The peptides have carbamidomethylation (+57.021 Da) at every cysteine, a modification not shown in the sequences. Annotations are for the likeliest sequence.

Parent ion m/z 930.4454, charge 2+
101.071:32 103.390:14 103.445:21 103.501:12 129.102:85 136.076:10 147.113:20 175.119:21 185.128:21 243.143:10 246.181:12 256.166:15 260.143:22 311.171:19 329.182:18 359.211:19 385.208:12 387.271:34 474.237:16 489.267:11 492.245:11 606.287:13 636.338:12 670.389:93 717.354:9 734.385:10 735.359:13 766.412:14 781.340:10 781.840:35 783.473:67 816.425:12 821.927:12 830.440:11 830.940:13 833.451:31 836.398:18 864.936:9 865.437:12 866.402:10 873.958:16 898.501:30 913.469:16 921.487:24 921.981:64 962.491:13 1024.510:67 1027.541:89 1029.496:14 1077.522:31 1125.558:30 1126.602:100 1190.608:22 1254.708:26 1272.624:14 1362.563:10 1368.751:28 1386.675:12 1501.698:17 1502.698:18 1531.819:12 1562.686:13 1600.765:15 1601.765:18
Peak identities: 147.113 y1, 246.181 y2, 489.267 y4, 636.338 y5, 1024.510 y8, 1125.558 y9, 1272.624 y10, 1386.675 y11, 1501.698 y12, 1600.765 y13, 864.936 y14^2+, 260.143 b2, 359.211 b3, 474.237 b4, 836.398 b7, 129.102 y1-H2O, 101.071 immonium Q, 136.076 immonium Y, 865.437 y14^2+ isotope, 1502.698 y12 isotope, 1601.765 y13 isotope
Leading candidate: MKVDNFTPYQFNEVK
How sure: probable, 90%
Modified residues: none | Calculated monoisotopic mass: 1858.8924 Da | Bonds covered: 11 of 14 | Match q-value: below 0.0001 | Neutral mass: 1858.876 Da | Residues the ladder does not order: P8-Q10, N12-E13
Looks chimeric with: LSQYNKVEDIPADVLR/2 at m/z 930.50, with 175.119 y1, 329.182 b3, 387.271 y3, 492.245 b4, 606.287 b5, 670.389 y6, 734.385 b6, 783.473 y7, 833.451 b7, 898.501 y8, 962.491 b8, 1027.541 y9, 1077.522 b9, 1190.608 b10, 1254.708 y11, 1368.751 y12, 1531.819 y13

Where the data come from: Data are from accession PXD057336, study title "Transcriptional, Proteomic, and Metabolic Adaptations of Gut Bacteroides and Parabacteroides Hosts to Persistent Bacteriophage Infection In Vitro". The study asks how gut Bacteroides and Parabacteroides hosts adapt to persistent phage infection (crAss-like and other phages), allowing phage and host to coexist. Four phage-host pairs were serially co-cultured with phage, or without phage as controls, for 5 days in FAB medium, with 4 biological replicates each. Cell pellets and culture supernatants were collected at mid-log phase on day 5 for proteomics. enzyme=trypsin. Tandem mass spectra were obtained on Orbitrap Exploris 480 by means of HCD fragmentation.